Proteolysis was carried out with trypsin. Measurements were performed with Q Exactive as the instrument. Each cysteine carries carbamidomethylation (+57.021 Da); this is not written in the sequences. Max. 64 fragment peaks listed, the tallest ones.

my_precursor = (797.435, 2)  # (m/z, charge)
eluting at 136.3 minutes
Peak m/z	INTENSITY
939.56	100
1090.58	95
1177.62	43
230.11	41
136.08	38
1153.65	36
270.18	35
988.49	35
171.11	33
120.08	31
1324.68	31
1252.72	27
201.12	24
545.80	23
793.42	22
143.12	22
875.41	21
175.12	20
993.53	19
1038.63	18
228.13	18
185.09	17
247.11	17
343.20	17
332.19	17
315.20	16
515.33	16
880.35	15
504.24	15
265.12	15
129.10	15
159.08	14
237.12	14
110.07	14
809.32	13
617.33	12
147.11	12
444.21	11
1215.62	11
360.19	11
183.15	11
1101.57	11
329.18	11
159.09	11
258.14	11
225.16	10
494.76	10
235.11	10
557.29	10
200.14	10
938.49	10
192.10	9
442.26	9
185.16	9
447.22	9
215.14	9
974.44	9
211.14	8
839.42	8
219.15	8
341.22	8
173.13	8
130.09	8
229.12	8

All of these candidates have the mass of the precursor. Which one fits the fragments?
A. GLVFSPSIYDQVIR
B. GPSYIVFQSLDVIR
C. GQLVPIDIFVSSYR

Answer: A

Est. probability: 0.99
Fragment assignments: F immonium at 120.08; Y immonium at 136.08; a2 at 143.12; b2 at 171.11; y1 at 175.12; b3 at 270.18; internal QVI at 341.22; y4 at 515.33; y9++ at 545.80; y6 at 793.42; y8 at 993.53; y9 at 1090.58; y10 at 1177.62; y11 at 1324.68
Another precursor seems to contribute: TGAIVDVPVGVELLGR (2+, m/z 797.97): b2 at 159.08; b3 at 230.11; b4 at 343.20; b5 at 442.26; b6 at 557.29; y9 at 939.56; y10 at 1038.63; y11 at 1153.65; y12 at 1252.72